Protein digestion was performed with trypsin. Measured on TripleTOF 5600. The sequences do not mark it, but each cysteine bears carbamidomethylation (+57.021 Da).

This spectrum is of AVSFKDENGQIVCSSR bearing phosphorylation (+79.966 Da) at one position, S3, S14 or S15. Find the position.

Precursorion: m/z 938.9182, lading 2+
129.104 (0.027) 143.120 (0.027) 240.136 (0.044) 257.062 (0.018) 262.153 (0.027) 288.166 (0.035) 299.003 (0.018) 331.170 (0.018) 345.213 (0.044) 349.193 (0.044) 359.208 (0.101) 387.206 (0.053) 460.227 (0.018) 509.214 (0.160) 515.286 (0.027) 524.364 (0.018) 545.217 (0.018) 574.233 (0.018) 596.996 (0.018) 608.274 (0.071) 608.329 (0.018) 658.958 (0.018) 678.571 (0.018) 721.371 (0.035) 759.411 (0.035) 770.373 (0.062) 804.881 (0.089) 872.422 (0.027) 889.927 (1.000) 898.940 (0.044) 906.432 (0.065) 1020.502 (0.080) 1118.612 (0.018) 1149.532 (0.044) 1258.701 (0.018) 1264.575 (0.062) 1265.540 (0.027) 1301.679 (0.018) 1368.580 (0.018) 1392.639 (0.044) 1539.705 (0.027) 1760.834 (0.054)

The assignment to S3 agrees with y4 at 509.214, y5 at 608.274 and y9 at 1020.502, while the assignment to S14 does not. Localization to S3 is in line with y4 at 509.214, y5 at 608.274 and y9 at 1020.502; localization to S15 is not. Localized to S3: AVS(ph)FKDENGQIVCSSR.

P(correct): 0.99
Ions assigned:
143.120 a2
240.136 b3-H3PO4
262.153 y2
331.170 y3-H2O
387.206 b4-H3PO4
509.214 y4
608.274 y5
721.371 y6
770.373 y13(2+)
804.881 y14-H3PO4(2+)
889.927 p-H3PO4(2+)
906.432 y8
1020.502 y9
1149.532 y10
1264.575 y11
1392.639 y12
1539.705 y13